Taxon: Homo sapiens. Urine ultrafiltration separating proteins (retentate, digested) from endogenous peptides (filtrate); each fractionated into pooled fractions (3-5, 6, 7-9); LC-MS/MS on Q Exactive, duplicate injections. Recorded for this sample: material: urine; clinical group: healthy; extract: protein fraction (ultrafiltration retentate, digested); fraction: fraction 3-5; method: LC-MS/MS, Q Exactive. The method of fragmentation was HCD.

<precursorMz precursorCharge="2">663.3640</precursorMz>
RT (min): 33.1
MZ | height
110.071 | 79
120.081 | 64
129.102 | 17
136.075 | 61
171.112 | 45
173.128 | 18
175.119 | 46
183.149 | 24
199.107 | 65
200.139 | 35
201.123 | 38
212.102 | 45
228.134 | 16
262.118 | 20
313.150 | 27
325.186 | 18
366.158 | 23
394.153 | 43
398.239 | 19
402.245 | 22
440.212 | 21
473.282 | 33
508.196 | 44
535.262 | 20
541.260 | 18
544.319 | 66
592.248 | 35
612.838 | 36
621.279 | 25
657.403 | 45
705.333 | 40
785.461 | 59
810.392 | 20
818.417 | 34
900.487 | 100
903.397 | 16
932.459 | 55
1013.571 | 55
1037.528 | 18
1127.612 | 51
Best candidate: TPNLDQLAAGGLR
Confidence: 99%
Mods: none; Monoisotopic mass: 1324.7099 Da; Matched intensity: 53%; Source protein: Arylsulfatase A (ARSA, P15289); Position in protein: 46-58; Organism: Homo sapiens; Neutral mass: 1324.713 Da
Peak identities: 171.112 is a2, 175.119 is y1, 199.107 is b2, 200.139 is internal NL-CO, 212.102 is internal PN, 228.134 is internal NL, 313.150 is b3, 325.186 is internal PNL, 402.245 is y4, 440.212 is internal PNLD, 473.282 is y5, 541.260 is b5, 544.319 is y6, 612.838 is y12 2+, 657.403 is y7, 785.461 is y8, 900.487 is y9, 1013.571 is y10, 1127.612 is y11